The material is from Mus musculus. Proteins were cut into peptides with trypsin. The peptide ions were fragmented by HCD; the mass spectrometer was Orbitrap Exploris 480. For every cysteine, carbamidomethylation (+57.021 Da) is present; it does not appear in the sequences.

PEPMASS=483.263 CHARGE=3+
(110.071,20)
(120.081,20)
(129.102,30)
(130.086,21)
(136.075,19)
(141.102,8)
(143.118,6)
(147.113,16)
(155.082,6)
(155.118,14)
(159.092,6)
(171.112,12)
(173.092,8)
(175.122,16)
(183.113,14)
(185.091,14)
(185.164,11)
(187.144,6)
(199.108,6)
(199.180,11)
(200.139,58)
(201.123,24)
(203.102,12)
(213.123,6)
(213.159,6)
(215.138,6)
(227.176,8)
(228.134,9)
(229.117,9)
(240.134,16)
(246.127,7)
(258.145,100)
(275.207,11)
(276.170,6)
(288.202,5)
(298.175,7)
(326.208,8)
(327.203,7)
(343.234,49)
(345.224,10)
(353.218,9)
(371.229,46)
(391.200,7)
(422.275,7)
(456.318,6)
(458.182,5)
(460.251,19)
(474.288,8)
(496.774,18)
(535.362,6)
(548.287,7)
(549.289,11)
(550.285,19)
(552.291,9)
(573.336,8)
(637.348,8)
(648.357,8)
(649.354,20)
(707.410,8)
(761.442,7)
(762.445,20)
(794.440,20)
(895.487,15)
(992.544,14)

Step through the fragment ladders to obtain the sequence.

The neutral mass of the precursor (m/z 483.263, 3+) is 1446.767 Da.

Start at 19.018 (water plus a proton) and follow the y series from the C-terminus:
y1 147.113: +128.095 = K
y2 275.207: +128.094 = K
y3 422.275: +147.068 = F
y4 535.362: +113.087 = L/I
y6 707.410: +172.048 = a gap (could be D + G, in either order)
y7 794.440: +87.030 = S
y8 895.487: +101.047 = T
y9 992.544: +97.057 = P
Difference between MH+ and the last y ion: 455.23 = a gap, not read here

b ladder as read from the N-terminus, with a proton (1.007) as the base:
b2 228.134: +227.127 = a gap (could be A + R, or L/I + N, or Q + V, in either order)
b3 327.203: +99.069 = V

b 327.203 plus y 992.544 differs from the neutral mass plus two protons by 129.03 = E

Combined: <gap 227.127>VEPTS<gap 172.048>LFKK. These steps give only the mass of each gap. I and L are not distinguished.

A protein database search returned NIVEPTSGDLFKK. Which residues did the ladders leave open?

- NI: calculated 227.127, observed 227.127
- GD: calculated 172.048, observed 172.048
Calculated mass 1446.772 Da; observed 1446.767 Da.

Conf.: high, 99%
Assignments: 147.113 (y1); 275.207 (y2); 422.275 (y3); 535.362 (y4); 707.410 (y6); 794.440 (y7); 895.487 (y8); 992.544 (y9); 496.774 (y9²⁺); 228.134 (b2); 327.203 (b3); 129.102 (y1-H2O); 130.086 (y1-NH3); 552.291 (y10-H2O²⁺); 200.139 (a2); 120.081 (immonium F)